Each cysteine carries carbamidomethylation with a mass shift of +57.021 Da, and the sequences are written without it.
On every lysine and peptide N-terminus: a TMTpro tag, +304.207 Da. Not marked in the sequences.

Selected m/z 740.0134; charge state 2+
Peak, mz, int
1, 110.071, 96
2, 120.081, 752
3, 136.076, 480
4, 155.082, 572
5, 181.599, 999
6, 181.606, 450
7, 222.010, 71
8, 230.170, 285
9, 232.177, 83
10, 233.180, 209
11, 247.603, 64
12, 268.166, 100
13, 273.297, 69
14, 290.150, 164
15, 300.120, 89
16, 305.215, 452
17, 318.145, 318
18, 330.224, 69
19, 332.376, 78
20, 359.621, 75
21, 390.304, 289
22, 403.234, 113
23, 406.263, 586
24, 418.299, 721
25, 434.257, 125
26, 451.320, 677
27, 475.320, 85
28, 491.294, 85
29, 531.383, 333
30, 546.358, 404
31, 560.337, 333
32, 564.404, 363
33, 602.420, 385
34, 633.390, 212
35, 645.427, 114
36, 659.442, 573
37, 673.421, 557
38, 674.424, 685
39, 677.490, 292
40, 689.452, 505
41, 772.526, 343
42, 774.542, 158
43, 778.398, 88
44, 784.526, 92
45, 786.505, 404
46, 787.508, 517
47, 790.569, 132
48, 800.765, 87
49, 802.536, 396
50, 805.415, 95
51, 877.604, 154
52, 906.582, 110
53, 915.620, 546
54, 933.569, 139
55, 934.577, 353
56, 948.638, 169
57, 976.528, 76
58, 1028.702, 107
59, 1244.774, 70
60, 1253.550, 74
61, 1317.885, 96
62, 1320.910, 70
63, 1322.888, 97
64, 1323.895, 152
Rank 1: LLASILLK - 45%; alternatively LLASLLIK - 45%
I/L variants: identical fragment masses.
Peak annotations, assuming the first: 451.320 is y1, 564.404 is y2, 677.490 is y3, 790.569 is y4, 877.604 is y5, 948.638 is y6, 418.299 is b1, 531.383 is b2, 602.420 is b3, 689.452 is b4, 802.536 is b5, 915.620 is b6, 1028.702 is b7, 784.526 is b5-H2O, 390.304 is a1, 774.542 is a5, 305.215 is tag ion

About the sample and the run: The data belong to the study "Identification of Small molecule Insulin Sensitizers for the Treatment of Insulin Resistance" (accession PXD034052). The sample was sourced from Mus musculus. Sample details: multiplex: pooled TMTpro-16plex channels of mixed experimental conditions. Proteolysis: trypsin. How were the spectra acquired? On Orbitrap Eclipse, using HCD.